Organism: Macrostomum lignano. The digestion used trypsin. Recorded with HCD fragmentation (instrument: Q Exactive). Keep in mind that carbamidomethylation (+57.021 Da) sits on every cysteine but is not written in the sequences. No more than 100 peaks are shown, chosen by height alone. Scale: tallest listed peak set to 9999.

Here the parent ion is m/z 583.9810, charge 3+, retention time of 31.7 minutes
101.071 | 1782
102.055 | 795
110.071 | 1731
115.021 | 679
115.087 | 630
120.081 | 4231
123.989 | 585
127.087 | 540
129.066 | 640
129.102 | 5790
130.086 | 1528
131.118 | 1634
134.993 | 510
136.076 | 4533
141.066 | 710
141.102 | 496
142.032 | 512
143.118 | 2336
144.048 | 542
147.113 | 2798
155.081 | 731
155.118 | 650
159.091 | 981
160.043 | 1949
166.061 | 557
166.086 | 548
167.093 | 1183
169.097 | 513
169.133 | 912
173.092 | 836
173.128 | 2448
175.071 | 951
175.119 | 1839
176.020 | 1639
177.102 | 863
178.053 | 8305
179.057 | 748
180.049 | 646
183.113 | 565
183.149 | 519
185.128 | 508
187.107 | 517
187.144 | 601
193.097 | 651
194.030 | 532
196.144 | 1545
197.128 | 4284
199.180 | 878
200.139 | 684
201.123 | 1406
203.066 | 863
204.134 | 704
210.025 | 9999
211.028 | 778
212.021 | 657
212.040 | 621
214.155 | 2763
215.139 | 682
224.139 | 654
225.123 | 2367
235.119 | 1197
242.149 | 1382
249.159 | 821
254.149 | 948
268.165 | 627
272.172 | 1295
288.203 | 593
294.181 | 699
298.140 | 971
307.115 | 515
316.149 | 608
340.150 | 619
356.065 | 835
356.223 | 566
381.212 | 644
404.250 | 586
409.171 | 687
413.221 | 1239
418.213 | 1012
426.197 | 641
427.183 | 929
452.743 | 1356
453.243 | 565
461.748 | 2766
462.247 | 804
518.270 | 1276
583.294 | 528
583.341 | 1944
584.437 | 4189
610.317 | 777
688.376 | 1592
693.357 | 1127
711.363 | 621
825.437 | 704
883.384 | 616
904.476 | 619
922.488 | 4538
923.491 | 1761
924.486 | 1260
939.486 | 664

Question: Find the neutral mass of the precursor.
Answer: 1748.921 Da, the result of (m/z minus 1.00728) times 3.

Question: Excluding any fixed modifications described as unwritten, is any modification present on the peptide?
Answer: No, none to report.

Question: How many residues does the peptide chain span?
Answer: 16 residues in total.

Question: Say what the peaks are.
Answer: 147.113 is y1 +K, 294.181 is y2 +F, 381.212 is y3 +S, 518.270 is y4 +H, 688.376 is y6 +GI, 825.437 is y7 +H, 413.221 is y7++, 922.488 is y8 +P, 461.748 is y8++, 242.149 is b2 +QL, 129.102 is y1-H2O, 130.086 is y1-NH3, 904.476 is y8-H2O, 452.743 is y8-H2O++, 224.139 is b2-H2O, 225.123 is b2-NH3, 340.150 is b3-NH3, 426.197 is b4-H2O, 427.183 is b4-NH3, 610.317 is b6-H2O, 711.363 is b7-H2O, 101.071 is a1, 214.155 is a2, 298.140 is int(LDS-H2O), 316.149 is int(LDS), 110.071 is imm H, 120.081 is imm F, 453.243 is y8-H2O++ M+1, 462.247 is y8++ M+1, 923.491 is y8 M+1

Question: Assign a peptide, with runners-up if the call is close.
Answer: QLDSIATVPHGIHSFK (very strong)

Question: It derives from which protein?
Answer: VWFA domain-containing protein (A0A1I8JJD8), residues 1125 to 1140 (other genes whose proteins hold it: 4).

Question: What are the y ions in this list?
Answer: y1, y2, y3, y4, y6, y7 and y8.